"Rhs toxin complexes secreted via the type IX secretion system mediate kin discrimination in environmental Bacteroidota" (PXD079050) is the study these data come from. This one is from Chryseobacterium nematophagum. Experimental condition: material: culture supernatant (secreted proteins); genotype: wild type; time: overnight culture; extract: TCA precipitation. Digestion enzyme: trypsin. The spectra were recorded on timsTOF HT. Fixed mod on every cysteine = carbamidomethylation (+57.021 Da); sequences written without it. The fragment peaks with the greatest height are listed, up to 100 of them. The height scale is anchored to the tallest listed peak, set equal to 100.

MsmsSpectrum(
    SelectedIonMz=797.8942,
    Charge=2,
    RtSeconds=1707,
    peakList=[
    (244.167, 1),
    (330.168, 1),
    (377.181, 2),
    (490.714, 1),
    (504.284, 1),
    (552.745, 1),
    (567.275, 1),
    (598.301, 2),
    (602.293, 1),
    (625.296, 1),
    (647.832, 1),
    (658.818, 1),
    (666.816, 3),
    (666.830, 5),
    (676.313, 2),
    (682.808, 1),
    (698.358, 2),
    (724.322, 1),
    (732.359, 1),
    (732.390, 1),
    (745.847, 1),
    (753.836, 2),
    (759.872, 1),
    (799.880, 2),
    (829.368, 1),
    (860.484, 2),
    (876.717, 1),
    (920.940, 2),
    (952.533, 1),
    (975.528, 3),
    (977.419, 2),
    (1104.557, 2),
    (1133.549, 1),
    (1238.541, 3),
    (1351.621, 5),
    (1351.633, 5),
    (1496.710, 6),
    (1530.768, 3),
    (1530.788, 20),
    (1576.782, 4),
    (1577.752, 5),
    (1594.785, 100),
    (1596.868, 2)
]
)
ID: VYNNEDKDIM[+15.9949]IPK
Posterior probability: 0.90
Formula: C69H111N17O24S
Monoisotopic mass: 1593.7709 Da
Precursor error: +1.9 ppm
Cleavages seen: 9 of 12
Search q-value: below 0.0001
Observed mass: 1593.774 Da
Stretches of unproven order: V1-Y2, D8-I9, P12-K13
Assigned peaks:
mz,ion
244.167,y2
377.181,b3
504.284,y4
666.830,y11(2+)
676.313,b11(2+)
732.390,y6
860.484,y7
975.528,y8
1104.557,y9
1238.541,b10
1351.621,b11
1594.785,prec